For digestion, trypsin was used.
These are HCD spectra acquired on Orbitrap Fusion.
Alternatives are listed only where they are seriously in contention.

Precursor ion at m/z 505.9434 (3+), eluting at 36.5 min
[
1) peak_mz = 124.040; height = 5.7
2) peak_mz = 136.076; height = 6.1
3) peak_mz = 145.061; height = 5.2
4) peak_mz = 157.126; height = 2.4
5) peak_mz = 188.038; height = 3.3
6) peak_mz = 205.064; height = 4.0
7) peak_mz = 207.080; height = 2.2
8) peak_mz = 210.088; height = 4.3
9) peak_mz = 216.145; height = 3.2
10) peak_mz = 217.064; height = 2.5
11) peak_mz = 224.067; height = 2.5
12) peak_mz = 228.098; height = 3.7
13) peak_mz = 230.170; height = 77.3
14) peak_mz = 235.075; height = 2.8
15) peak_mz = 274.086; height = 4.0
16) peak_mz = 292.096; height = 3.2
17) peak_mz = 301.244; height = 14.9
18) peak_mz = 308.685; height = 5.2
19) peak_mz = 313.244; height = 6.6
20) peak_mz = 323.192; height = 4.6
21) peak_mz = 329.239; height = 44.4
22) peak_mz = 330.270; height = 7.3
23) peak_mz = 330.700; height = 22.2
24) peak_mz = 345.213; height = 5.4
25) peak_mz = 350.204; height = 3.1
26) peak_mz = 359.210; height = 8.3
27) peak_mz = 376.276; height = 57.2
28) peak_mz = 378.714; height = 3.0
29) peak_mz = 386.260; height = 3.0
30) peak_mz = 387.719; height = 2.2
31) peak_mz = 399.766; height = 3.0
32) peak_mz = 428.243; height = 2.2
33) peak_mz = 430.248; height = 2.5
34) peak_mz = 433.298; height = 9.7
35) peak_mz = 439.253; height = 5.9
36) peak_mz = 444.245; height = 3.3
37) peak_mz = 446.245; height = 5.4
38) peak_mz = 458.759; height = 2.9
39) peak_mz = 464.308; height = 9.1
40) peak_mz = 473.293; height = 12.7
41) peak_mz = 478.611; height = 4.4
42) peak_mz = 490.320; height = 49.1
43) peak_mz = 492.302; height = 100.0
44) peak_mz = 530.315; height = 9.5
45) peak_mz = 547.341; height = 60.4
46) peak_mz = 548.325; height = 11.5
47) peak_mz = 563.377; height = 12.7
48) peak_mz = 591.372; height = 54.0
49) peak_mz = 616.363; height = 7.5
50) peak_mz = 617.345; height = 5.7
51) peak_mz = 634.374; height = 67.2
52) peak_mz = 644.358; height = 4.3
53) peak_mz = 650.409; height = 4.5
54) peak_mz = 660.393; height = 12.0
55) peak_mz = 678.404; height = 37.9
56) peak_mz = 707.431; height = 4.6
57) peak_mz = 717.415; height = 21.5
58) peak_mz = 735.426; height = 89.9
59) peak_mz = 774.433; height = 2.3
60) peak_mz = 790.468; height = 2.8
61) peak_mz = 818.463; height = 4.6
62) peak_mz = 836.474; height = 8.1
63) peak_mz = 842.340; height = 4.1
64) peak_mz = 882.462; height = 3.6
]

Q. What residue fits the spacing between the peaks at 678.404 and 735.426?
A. It works out to 57.022, which fits glycine (G) (residue mass 57.021).

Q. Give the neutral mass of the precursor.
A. 1514.808 Da, which is the difference m/z − 1.00728 multiplied by 3.

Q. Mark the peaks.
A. 376.276 (y1); 490.320 (y2); 547.341 (y3); 634.374 (y4); 329.239 (b1); 492.302 (b2); 591.372 (b3); 678.404 (b4); 735.426 (b5); 882.462 (b6); 473.293 (y2-17); 530.315 (y3-17); 616.363 (y4-18); 617.345 (y4-17); 308.685 (y4-18^2); 774.433 (y6-64); 660.393 (b4-18); 717.415 (b5-18); 818.463 (b6-64); 301.244 (a1); 464.308 (a2); 563.377 (a3); 650.409 (a4); 707.431 (a5); 145.061 (SG internal); 205.064 (GM[Oxidation] internal); 207.080 (M[Oxidation]S-28 internal); 217.064 (M[Oxidation]S-18 internal); 235.075 (M[Oxidation]S internal); 274.086 (SGM[Oxidation]-18 internal); 292.096 (SGM[Oxidation] internal); 136.076 (immonium Y); 230.170 (tag ion)

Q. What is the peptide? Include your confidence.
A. [TMT6plex]-VYVSGM[Oxidation]SGNK[TMT6plex]
Reliability: 0.90

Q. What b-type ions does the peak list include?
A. b1, b2, b3, b4, b5 and b6.

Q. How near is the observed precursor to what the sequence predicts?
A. Computed m/z 505.9462, giving -5.6 ppm error.